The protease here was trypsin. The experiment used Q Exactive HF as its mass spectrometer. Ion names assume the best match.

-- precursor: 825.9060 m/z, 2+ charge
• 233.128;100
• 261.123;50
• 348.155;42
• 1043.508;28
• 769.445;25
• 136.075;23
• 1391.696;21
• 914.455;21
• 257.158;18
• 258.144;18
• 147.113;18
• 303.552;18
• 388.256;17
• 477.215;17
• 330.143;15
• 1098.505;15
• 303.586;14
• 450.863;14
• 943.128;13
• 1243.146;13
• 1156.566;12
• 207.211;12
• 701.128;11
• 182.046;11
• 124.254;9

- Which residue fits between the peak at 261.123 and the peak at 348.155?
  It works out to 87.032, which fits serine (S) (residue mass 87.032).

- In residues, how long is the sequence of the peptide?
  Residues: 13.

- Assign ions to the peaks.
  - 147.113: y1
- 388.256: y3
- 914.455: y7
- 1043.508: y8
- 261.123: b2
- 348.155: b3
- 257.158: y2-H2O
- 258.144: y2-NH3
- 330.143: b3-H2O
- 477.215: b4-H2O
- 233.128: a2
- 136.075: Y immonium

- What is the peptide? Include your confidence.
  PYSFIEFDTYIQK (99%)

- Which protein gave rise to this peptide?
  Vesicle-trafficking protein SEC22b (SEC22B, F1MLE8), residues 109 to 121.

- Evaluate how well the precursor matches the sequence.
  The error is -0.2 ppm relative to the theoretical m/z of 825.9061.

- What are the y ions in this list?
  y1, y3, y7 and y8.

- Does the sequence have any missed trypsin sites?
  Missed sites: 0.